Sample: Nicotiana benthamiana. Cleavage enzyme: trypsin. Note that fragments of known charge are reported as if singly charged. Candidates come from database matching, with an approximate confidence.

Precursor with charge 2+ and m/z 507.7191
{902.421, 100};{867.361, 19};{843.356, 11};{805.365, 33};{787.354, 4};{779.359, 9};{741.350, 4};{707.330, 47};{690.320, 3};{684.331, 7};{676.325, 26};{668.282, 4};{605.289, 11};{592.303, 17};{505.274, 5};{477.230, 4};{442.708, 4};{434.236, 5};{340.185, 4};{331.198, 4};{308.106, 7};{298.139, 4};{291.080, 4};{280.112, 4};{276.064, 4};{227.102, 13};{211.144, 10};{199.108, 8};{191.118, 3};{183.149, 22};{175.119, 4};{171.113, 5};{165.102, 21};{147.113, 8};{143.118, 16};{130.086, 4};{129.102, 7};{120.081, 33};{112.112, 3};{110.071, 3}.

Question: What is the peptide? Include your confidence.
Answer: FC[Carbamidomethyl]DSATSAR
Chance of being right: 99%
Could also be: -

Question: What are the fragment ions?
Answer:
mz,ion
120.081,imm(F)
175.119,y1
280.112,a2
308.106,b2
434.236,y4
505.274,y5
592.303,y6
707.330,y7
867.361,y8

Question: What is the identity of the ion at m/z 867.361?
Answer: The m/z 867.361 peak is y8, meaning the last 8 residues (CDSATSAR), charge 1+.

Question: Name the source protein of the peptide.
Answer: Sister chromatid cohesion protein (LOC104210534, A0A1U7V691, Nicotiana sylvestris), residues 875 to 883; number of other genes with the same peptide: 2.